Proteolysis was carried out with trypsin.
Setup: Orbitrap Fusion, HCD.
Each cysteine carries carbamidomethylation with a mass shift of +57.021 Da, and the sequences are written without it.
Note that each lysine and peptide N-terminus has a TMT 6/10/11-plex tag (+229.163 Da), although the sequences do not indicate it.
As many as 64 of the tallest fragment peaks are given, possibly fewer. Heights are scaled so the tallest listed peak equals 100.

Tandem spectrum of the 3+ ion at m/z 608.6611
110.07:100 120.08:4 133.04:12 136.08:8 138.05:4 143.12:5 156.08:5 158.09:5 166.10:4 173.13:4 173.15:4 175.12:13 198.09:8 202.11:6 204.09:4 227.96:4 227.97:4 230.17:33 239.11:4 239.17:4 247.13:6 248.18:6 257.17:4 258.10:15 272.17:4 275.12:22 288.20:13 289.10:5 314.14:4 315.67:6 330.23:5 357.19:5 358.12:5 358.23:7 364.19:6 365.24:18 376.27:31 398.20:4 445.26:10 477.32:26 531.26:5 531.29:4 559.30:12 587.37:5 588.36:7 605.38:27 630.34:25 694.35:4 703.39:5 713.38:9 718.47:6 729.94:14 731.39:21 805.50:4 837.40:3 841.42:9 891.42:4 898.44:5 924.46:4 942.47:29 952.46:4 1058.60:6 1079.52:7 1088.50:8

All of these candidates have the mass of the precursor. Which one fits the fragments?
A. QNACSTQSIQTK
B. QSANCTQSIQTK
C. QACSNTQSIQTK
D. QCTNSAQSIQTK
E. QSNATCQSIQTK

Chosen: E (QSNATCQSIQTK). Matched ions (b and y): 8 for A, 10 for B, 8 for C, 8 for D and 12 for E.

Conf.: confident
Ion assignments: Imm-C(cam) 133.04; intact tag 230.17; y2^2+ 239.17; a1 330.23; b1 358.23; y1 376.27; b2 445.26; y2 477.32; b3 559.30; y3-H2O 587.37; y3-NH3 588.36; y3 605.38; b4 630.34; a5 703.39; b5-H2O 713.38; y4 718.47; b5 731.39; y5 805.50; b6 891.42; b8-H2O 1088.50